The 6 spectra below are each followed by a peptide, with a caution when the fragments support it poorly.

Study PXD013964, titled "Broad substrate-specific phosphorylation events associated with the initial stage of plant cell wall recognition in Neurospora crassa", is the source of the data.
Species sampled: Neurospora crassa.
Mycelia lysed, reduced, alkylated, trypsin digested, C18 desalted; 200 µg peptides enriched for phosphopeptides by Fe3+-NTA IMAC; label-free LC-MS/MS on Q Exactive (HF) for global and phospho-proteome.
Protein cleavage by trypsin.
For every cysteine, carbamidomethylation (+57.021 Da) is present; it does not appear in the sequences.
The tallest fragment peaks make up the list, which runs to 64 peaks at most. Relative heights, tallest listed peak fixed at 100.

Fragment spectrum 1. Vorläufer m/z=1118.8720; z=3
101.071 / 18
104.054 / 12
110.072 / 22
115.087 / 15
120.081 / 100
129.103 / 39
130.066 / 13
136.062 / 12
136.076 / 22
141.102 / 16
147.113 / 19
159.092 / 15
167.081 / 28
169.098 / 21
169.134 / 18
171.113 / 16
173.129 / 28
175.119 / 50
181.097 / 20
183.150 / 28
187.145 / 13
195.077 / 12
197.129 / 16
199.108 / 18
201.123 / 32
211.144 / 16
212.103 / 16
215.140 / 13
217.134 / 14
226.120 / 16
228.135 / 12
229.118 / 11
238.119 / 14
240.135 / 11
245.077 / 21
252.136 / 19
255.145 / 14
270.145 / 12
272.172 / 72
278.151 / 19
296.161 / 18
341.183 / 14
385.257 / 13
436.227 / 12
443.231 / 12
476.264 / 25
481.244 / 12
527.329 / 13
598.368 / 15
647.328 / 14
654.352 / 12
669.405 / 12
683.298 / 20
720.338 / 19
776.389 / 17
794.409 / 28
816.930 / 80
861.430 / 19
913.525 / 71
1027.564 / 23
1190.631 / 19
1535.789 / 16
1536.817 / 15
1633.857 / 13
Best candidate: SIAASPPTS(+79.97)PGPTQSDFPPTFYNPFAAAAIPR isolated at M+1 45%; or SIAAS(+79.97)PPTSPGPTQSDFPPTFYNPFAAAAIPR isolated at M+1 20%; or SIAASPPT(+79.97)SPGPTQSDFPPTFYNPFAAAAIPR isolated at M+1 10%; or SIAASPPTSPGPTQS(+79.97)DFPPTFYNPFAAAAIPR isolated at M+1 5%
Taxon: Neurospora crassa
What each peak is, assuming the first:
101.071 / 18 <imm Q>
104.054 / 12 <unassigned>
110.072 / 22 <unassigned>
115.087 / 15 <unassigned>
120.081 / 100 <imm F>
129.103 / 39 <unassigned>
130.066 / 13 <unassigned>
136.062 / 12 <unassigned>
136.076 / 22 <imm Y>
141.102 / 16 <unassigned>
147.113 / 19 <unassigned>
159.092 / 15 <unassigned>
167.081 / 28 <unassigned>
169.098 / 21 <unassigned>
169.134 / 18 <unassigned>
171.113 / 16 <internal PT-CO>
173.129 / 28 <a_2>
175.119 / 50 <y_1>
181.097 / 20 <internal PT-H2O>
183.150 / 28 <internal IP-CO>
187.145 / 13 <unassigned>
195.077 / 12 <unassigned>
197.129 / 16 <unassigned>
199.108 / 18 <internal PT>
201.123 / 32 <b_2>
211.144 / 16 <internal IP>
212.103 / 16 <internal NP>
215.140 / 13 <unassigned>
217.134 / 14 <unassigned>
226.120 / 16 <unassigned>
228.135 / 12 <unassigned>
229.118 / 11 <unassigned>
238.119 / 14 <unassigned>
240.135 / 11 <unassigned>
245.077 / 21 <unassigned>
252.136 / 19 <internal PGP>
255.145 / 14 <y_2-NH3>
270.145 / 12 <unassigned>
272.172 / 72 <y_2>
278.151 / 19 <internal PPT-H2O>
296.161 / 18 <internal PPT>
341.183 / 14 <unassigned>
385.257 / 13 <y_3>
436.227 / 12 <unassigned>
443.231 / 12 <internal FPPT>
476.264 / 25 <unassigned>
481.244 / 12 <internal PGPTQ>
527.329 / 13 <y_5>
598.368 / 15 <y_6>
647.328 / 14 <unassigned>
654.352 / 12 <unassigned>
669.405 / 12 <y_7>
683.298 / 20 <unassigned>
720.338 / 19 <internal PPTFYN>
776.389 / 17 <unassigned>
794.409 / 28 <b_9-H3PO4>
816.930 / 80 <y_15(2+)>
861.430 / 19 <unassigned>
913.525 / 71 <y_9>
1027.564 / 23 <y_10>
1190.631 / 19 <y_11>
1535.789 / 16 <y_14>
1536.817 / 15 <unassigned>
1633.857 / 13 <unassigned>

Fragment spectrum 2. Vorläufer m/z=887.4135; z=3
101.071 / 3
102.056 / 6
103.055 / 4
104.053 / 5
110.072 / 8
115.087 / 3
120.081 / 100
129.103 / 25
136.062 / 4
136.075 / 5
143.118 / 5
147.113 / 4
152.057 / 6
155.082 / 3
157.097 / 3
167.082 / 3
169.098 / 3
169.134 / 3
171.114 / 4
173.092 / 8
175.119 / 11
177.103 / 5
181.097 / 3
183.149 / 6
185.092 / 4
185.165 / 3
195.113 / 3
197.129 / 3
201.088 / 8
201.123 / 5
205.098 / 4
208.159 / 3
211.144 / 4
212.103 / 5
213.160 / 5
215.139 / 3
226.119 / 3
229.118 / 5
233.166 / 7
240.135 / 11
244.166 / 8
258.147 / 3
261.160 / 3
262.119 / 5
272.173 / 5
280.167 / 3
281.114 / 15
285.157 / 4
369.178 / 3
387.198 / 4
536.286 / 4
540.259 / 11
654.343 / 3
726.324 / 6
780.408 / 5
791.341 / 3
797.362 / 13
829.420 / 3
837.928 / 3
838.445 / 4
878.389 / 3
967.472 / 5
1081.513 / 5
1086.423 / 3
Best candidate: VAPN(+0.98)GLAT(+79.97)PSNSQFLNGIAADYMAR isolated at M+1 60%; or VAPNGLAT(+79.97)PSN(+0.98)SQFLNGIAADYMAR isolated at M+1 10%
What each peak is, assuming the first:
101.071 / 3 <imm Q>
102.056 / 6 <unassigned>
103.055 / 4 <unassigned>
104.053 / 5 <imm M>
110.072 / 8 <unassigned>
115.087 / 3 <unassigned>
120.081 / 100 <imm F>
129.103 / 25 <unassigned>
136.062 / 4 <unassigned>
136.075 / 5 <imm Y>
143.118 / 5 <a_2>
147.113 / 4 <unassigned>
152.057 / 6 <unassigned>
155.082 / 3 <unassigned>
157.097 / 3 <internal PS-CO>
167.082 / 3 <internal PS-H2O>
169.098 / 3 <internal AP>
169.134 / 3 <unassigned>
171.114 / 4 <b_2>
173.092 / 8 <unassigned>
175.119 / 11 <y_1>
177.103 / 5 <unassigned>
181.097 / 3 <unassigned>
183.149 / 6 <unassigned>
185.092 / 4 <internal PS>
185.165 / 3 <unassigned>
195.113 / 3 <unassigned>
197.129 / 3 <unassigned>
201.088 / 8 <unassigned>
201.123 / 5 <unassigned>
205.098 / 4 <unassigned>
208.159 / 3 <unassigned>
211.144 / 4 <unassigned>
212.103 / 5 <unassigned>
213.160 / 5 <unassigned>
215.139 / 3 <unassigned>
226.119 / 3 <unassigned>
229.118 / 5 <unassigned>
233.166 / 7 <internal FL-CO>
240.135 / 11 <unassigned>
244.166 / 8 <unassigned>
258.147 / 3 <unassigned>
261.160 / 3 <internal FL>
262.119 / 5 <y_4-NH3(2+)>
272.173 / 5 <unassigned>
280.167 / 3 <unassigned>
281.114 / 15 <unassigned>
285.157 / 4 <internal LNG>
369.178 / 3 <unassigned>
387.198 / 4 <unassigned>
536.286 / 4 <unassigned>
540.259 / 11 <y_4>
654.343 / 3 <unassigned>
726.324 / 6 <y_6>
780.408 / 5 <unassigned>
791.341 / 3 <unassigned>
797.362 / 13 <y_7>
829.420 / 3 <unassigned>
837.928 / 3 <unassigned>
838.445 / 4 <unassigned>
878.389 / 3 <unassigned>
967.472 / 5 <y_9>
1081.513 / 5 <y_10>
1086.423 / 3 <unassigned>

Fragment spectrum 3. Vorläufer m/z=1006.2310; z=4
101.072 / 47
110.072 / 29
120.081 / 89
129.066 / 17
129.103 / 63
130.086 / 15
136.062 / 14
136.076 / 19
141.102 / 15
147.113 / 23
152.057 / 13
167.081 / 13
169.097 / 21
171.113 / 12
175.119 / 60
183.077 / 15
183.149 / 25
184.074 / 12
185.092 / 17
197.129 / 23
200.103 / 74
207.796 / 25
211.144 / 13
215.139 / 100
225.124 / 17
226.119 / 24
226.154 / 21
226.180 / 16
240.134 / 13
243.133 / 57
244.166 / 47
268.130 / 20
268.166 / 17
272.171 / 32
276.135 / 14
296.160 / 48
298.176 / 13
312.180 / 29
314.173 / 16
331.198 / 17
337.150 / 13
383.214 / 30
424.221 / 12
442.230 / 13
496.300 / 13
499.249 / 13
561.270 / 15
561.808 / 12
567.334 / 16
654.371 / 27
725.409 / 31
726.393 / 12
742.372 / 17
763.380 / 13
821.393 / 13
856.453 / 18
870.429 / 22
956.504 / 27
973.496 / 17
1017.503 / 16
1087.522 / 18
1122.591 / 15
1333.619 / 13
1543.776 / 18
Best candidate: EIAQPTGDKTAAQFSVSPSTFQSPISS(+79.97)SSFMASALAHR isolated at M+2 15%; or EIAQPTGDKTAAQFSVSPSTFQSPIS(+79.97)SSSFMASALAHR isolated at M+2 15%; or EIAQPTGDKTAAQFSVSPSTFQSPISSS(+79.97)SFMASALAHR isolated at M+2 15%; or EIAQPTGDKTAAQFSVSPSTFQSPISSSS(+79.97)FMASALAHR isolated at M+2 10%
What each peak is, assuming the first:
101.072 / 47 <imm Q>
110.072 / 29 <imm H>
120.081 / 89 <imm F>
129.066 / 17 <unassigned>
129.103 / 63 <unassigned>
130.086 / 15 <unassigned>
136.062 / 14 <unassigned>
136.076 / 19 <unassigned>
141.102 / 15 <unassigned>
147.113 / 23 <unassigned>
152.057 / 13 <unassigned>
167.081 / 13 <internal SP-H2O>
169.097 / 21 <unassigned>
171.113 / 12 <unassigned>
175.119 / 60 <y_1>
183.077 / 15 <unassigned>
183.149 / 25 <internal PI-CO>
184.074 / 12 <unassigned>
185.092 / 17 <internal SP>
197.129 / 23 <unassigned>
200.103 / 74 <internal AQ>
207.796 / 25 <unassigned>
211.144 / 13 <internal PI>
215.139 / 100 <a_2>
225.124 / 17 <b_2-H2O>
226.119 / 24 <internal QP>
226.154 / 21 <unassigned>
226.180 / 16 <unassigned>
240.134 / 13 <unassigned>
243.133 / 57 <b_2>
244.166 / 47 <unassigned>
268.130 / 20 <unassigned>
268.166 / 17 <unassigned>
272.171 / 32 <unassigned>
276.135 / 14 <internal QF>
296.160 / 48 <b_3-H2O>
298.176 / 13 <internal SPI>
312.180 / 29 <y_2>
314.173 / 16 <b_3>
331.198 / 17 <unassigned>
337.150 / 13 <unassigned>
383.214 / 30 <y_3>
424.221 / 12 <b_4-H2O>
442.230 / 13 <b_4>
496.300 / 13 <y_4>
499.249 / 13 <internal PTGDK>
561.270 / 15 <internal PSTFQ>
561.808 / 12 <unassigned>
567.334 / 16 <y_5>
654.371 / 27 <y_6>
725.409 / 31 <y_7>
726.393 / 12 <unassigned>
742.372 / 17 <unassigned>
763.380 / 13 <unassigned>
821.393 / 13 <unassigned>
856.453 / 18 <y_8>
870.429 / 22 <unassigned>
956.504 / 27 <unassigned>
973.496 / 17 <unassigned>
1017.503 / 16 <unassigned>
1087.522 / 18 <unassigned>
1122.591 / 15 <unassigned>
1333.619 / 13 <y_13-H3PO4>
1543.776 / 18 <y_15-H3PO4>

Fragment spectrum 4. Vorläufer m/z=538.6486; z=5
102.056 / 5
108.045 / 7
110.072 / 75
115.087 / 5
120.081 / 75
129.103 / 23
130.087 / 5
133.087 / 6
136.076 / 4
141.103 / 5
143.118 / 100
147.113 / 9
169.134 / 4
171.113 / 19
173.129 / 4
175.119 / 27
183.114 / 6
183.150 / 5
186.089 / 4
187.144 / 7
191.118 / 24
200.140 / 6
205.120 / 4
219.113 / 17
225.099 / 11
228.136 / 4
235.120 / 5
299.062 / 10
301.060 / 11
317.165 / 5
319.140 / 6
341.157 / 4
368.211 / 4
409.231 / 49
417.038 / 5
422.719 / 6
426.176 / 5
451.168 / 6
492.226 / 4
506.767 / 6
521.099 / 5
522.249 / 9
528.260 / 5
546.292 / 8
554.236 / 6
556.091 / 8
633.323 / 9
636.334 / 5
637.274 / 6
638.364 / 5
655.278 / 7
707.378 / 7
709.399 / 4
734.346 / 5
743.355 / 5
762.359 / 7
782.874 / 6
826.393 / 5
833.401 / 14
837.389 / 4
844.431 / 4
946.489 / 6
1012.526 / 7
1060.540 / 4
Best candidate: GLGSSHGQTLSPGGS(+79.97)SHNLAESHPHR isolated at M+2 40%; or GLGSSHGQTLSPGGSS(+79.97)HNLAESHPHR isolated at M+2 35%; or GLGSSHGQTLS(+79.97)PGGSSHNLAESHPHR isolated at M+2 20%
Taxon: Neurospora crassa
What each peak is, assuming the first:
102.056 / 5 <imm E>
108.045 / 7 <unassigned>
110.072 / 75 <imm H>
115.087 / 5 <unassigned>
120.081 / 75 <unassigned>
129.103 / 23 <unassigned>
130.087 / 5 <unassigned>
133.087 / 6 <unassigned>
136.076 / 4 <unassigned>
141.103 / 5 <unassigned>
143.118 / 100 <a_2>
147.113 / 9 <unassigned>
169.134 / 4 <unassigned>
171.113 / 19 <b_2>
173.129 / 4 <unassigned>
175.119 / 27 <y_1>
183.114 / 6 <unassigned>
183.150 / 5 <unassigned>
186.089 / 4 <internal GQ>
187.144 / 7 <unassigned>
191.118 / 24 <unassigned>
200.140 / 6 <a_3>
205.120 / 4 <y_3(2+)>
219.113 / 17 <unassigned>
225.099 / 11 <internal SH>
228.136 / 4 <b_3>
235.120 / 5 <internal HP>
299.062 / 10 <unassigned>
301.060 / 11 <unassigned>
317.165 / 5 <y_5(2+)>
319.140 / 6 <unassigned>
341.157 / 4 <unassigned>
368.211 / 4 <unassigned>
409.231 / 49 <y_3>
417.038 / 5 <unassigned>
422.719 / 6 <unassigned>
426.176 / 5 <unassigned>
451.168 / 6 <unassigned>
492.226 / 4 <unassigned>
506.767 / 6 <unassigned>
521.099 / 5 <unassigned>
522.249 / 9 <y_9-NH3(2+)>
528.260 / 5 <unassigned>
546.292 / 8 <y_4>
554.236 / 6 <unassigned>
556.091 / 8 <unassigned>
633.323 / 9 <y_5>
636.334 / 5 <unassigned>
637.274 / 6 <unassigned>
638.364 / 5 <unassigned>
655.278 / 7 <unassigned>
707.378 / 7 <unassigned>
709.399 / 4 <unassigned>
734.346 / 5 <y_14-H3PO4(2+)>
743.355 / 5 <unassigned>
762.359 / 7 <y_6>
782.874 / 6 <y_15-H3PO4(2+)>
826.393 / 5 <y_16-H3PO4(2+)>
833.401 / 14 <y_7>
837.389 / 4 <unassigned>
844.431 / 4 <unassigned>
946.489 / 6 <y_8>
1012.526 / 7 <unassigned>
1060.540 / 4 <y_9>

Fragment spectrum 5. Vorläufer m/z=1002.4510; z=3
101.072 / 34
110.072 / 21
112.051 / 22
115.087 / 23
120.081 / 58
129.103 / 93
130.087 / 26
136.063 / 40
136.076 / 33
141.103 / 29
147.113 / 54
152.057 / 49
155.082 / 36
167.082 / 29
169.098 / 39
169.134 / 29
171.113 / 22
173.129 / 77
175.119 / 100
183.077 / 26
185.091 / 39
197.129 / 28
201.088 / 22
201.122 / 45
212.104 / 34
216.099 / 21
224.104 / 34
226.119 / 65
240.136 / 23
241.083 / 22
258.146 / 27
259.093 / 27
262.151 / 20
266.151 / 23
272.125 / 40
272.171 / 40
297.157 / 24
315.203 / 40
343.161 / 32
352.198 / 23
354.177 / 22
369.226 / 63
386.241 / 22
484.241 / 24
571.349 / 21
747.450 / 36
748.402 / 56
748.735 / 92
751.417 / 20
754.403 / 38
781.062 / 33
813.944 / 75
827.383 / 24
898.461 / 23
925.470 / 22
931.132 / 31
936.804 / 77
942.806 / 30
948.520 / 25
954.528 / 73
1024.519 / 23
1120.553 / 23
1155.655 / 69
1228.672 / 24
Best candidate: DTSFDGPAS(+79.97)PRS(+79.97)PMSRPPPLPPTSPPR isolated at M+1 25%; or DTS(+79.97)FDGPASPRS(+79.97)PMSRPPPLPPTSPPR isolated at M+1 15%; or DT(+79.97)SFDGPASPRS(+79.97)PMSRPPPLPPTSPPR isolated at M+1 10%
What each peak is, assuming the first:
101.072 / 34 <unassigned>
110.072 / 21 <unassigned>
112.051 / 22 <unassigned>
115.087 / 23 <unassigned>
120.081 / 58 <imm F>
129.103 / 93 <unassigned>
130.087 / 26 <unassigned>
136.063 / 40 <unassigned>
136.076 / 33 <unassigned>
141.103 / 29 <unassigned>
147.113 / 54 <unassigned>
152.057 / 49 <unassigned>
155.082 / 36 <unassigned>
167.082 / 29 <unassigned>
169.098 / 39 <unassigned>
169.134 / 29 <unassigned>
171.113 / 22 <unassigned>
173.129 / 77 <unassigned>
175.119 / 100 <y_1>
183.077 / 26 <unassigned>
185.091 / 39 <unassigned>
197.129 / 28 <unassigned>
201.088 / 22 <unassigned>
201.122 / 45 <unassigned>
212.104 / 34 <unassigned>
216.099 / 21 <unassigned>
224.104 / 34 <unassigned>
226.119 / 65 <unassigned>
240.136 / 23 <unassigned>
241.083 / 22 <unassigned>
258.146 / 27 <unassigned>
259.093 / 27 <unassigned>
262.151 / 20 <unassigned>
266.151 / 23 <unassigned>
272.125 / 40 <unassigned>
272.171 / 40 <y_2>
297.157 / 24 <unassigned>
315.203 / 40 <unassigned>
343.161 / 32 <unassigned>
352.198 / 23 <y_3-NH3>
354.177 / 22 <unassigned>
369.226 / 63 <y_3>
386.241 / 22 <unassigned>
484.241 / 24 <unassigned>
571.349 / 21 <unassigned>
747.450 / 36 <unassigned>
748.402 / 56 <unassigned>
748.735 / 92 <unassigned>
751.417 / 20 <y_7>
754.403 / 38 <unassigned>
781.062 / 33 <unassigned>
813.944 / 75 <y_15(2+)>
827.383 / 24 <unassigned>
898.461 / 23 <unassigned>
925.470 / 22 <unassigned>
931.132 / 31 <unassigned>
936.804 / 77 <unassigned>
942.806 / 30 <unassigned>
948.520 / 25 <unassigned>
954.528 / 73 <unassigned>
1024.519 / 23 <unassigned>
1120.553 / 23 <unassigned>
1155.655 / 69 <y_11>
1228.672 / 24 <unassigned>

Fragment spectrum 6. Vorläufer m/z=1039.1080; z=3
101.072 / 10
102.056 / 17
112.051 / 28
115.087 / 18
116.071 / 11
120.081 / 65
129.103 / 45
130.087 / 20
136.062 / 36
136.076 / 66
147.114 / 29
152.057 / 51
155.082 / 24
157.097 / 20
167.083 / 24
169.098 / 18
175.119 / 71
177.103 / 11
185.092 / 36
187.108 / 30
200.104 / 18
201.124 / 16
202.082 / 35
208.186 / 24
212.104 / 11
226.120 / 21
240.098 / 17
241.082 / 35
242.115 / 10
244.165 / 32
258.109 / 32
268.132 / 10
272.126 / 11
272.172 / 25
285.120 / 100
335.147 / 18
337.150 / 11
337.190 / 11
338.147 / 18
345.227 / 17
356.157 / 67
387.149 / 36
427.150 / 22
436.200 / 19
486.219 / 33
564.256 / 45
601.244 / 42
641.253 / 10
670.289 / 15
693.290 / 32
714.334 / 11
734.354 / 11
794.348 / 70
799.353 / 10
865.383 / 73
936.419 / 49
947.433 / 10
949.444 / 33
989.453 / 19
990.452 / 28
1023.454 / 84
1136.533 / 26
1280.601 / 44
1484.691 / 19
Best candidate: SNT(+79.97)APSTSAGPSSANGYGFGSLSAATEQTCR isolated at M+1 25%; or SNTAPSTS(+79.97)AGPSSANGYGFGSLSAATEQTCR isolated at M+1 15%; or SNTAPSTSAGPS(+79.97)SANGYGFGSLSAATEQTCR isolated at M+1 15%; or SNTAPS(+79.97)TSAGPSSANGYGFGSLSAATEQTCR isolated at M+1 10%
What each peak is, assuming the first:
101.072 / 10 <imm Q>
102.056 / 17 <imm E>
112.051 / 28 <unassigned>
115.087 / 18 <unassigned>
116.071 / 11 <unassigned>
120.081 / 65 <imm F>
129.103 / 45 <unassigned>
130.087 / 20 <unassigned>
136.062 / 36 <unassigned>
136.076 / 66 <imm Y>
147.114 / 29 <unassigned>
152.057 / 51 <unassigned>
155.082 / 24 <internal GP>
157.097 / 20 <internal PS-CO>
167.083 / 24 <internal PS-H2O>
169.098 / 18 <internal AP>
175.119 / 71 <y_1>
177.103 / 11 <unassigned>
185.092 / 36 <internal PS>
187.108 / 30 <unassigned>
200.104 / 18 <unassigned>
201.124 / 16 <internal SL>
202.082 / 35 <b_2>
208.186 / 24 <unassigned>
212.104 / 11 <unassigned>
226.120 / 21 <internal AGP>
240.098 / 17 <internal EQ-H2O>
241.082 / 35 <unassigned>
242.115 / 10 <internal GPS>
244.165 / 32 <unassigned>
258.109 / 32 <internal EQ>
268.132 / 10 <unassigned>
272.126 / 11 <internal PSS>
272.172 / 25 <unassigned>
285.120 / 100 <b_3-H3PO4>
335.147 / 18 <y_2>
337.150 / 11 <unassigned>
337.190 / 11 <unassigned>
338.147 / 18 <y_5-H2O(2+)>
345.227 / 17 <unassigned>
356.157 / 67 <b_4-H3PO4>
387.149 / 36 <unassigned>
427.150 / 22 <unassigned>
436.200 / 19 <y_3>
486.219 / 33 <unassigned>
564.256 / 45 <y_4>
601.244 / 42 <unassigned>
641.253 / 10 <unassigned>
670.289 / 15 <unassigned>
693.290 / 32 <y_5>
714.334 / 11 <y_13(2+)>
734.354 / 11 <unassigned>
794.348 / 70 <y_6>
799.353 / 10 <b_9-H3PO4>
865.383 / 73 <y_7>
936.419 / 49 <y_8>
947.433 / 10 <unassigned>
949.444 / 33 <unassigned>
989.453 / 19 <unassigned>
990.452 / 28 <unassigned>
1023.454 / 84 <y_9>
1136.533 / 26 <y_10>
1280.601 / 44 <y_12>
1484.691 / 19 <y_14>